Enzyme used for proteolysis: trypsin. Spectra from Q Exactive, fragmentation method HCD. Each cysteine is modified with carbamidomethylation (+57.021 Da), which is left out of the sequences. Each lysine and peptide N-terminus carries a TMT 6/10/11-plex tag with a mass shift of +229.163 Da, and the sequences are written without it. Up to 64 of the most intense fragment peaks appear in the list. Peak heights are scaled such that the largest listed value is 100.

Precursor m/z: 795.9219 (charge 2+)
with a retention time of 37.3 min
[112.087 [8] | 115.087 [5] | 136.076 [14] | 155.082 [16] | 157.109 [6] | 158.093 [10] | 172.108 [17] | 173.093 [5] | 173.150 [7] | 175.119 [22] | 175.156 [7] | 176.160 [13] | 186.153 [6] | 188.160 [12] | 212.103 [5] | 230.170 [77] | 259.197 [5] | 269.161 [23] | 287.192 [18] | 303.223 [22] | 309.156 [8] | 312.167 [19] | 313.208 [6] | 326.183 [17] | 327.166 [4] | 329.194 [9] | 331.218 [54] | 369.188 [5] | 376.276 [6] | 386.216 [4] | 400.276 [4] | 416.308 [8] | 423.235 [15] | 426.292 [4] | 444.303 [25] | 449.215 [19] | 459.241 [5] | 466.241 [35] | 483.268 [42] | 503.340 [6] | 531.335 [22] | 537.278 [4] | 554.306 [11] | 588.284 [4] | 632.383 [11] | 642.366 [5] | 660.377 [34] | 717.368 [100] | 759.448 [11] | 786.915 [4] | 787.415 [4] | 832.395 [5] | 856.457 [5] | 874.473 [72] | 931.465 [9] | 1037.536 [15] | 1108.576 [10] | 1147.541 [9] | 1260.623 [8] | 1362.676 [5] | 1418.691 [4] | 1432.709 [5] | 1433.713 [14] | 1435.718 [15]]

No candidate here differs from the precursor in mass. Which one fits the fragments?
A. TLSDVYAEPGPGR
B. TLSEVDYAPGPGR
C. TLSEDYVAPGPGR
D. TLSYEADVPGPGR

(B)

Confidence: 99%
Peak identities: 175.12 y(1) | 329.19 y(3) | 386.22 y(4) | 483.27 y(5) | 554.31 y(6) | 717.37 y(7) | 832.40 y(8) | 931.47 y(9) | 466.24 y(9)^2 | 1147.54 y(11) | 1260.62 y(12) | 331.22 b(1) | 444.30 b(2) | 531.34 b(3) | 660.38 b(4) | 759.45 b(5) | 874.47 b(6) | 1037.54 b(7) | 1108.58 b(8) | 157.11 y(1)-H2O | 158.09 y(1)-NH3 | 312.17 y(3)-NH3 | 369.19 y(4)-NH3 | 537.28 y(6)-NH3 | 426.29 b(2)-H2O | 642.37 b(4)-H2O | 856.46 b(6)-H2O | 303.22 a(1) | 416.31 a(2) | 503.34 a(3) | 632.38 a(4) | 786.92 parent-H2O^2 | 787.42 parent-NH3^2 | 155.08 internal PG | 212.10 internal GPG | 309.16 internal PGPG | 112.09 R-NH3 immonium | 136.08 Y immonium | 230.17 cleaved tag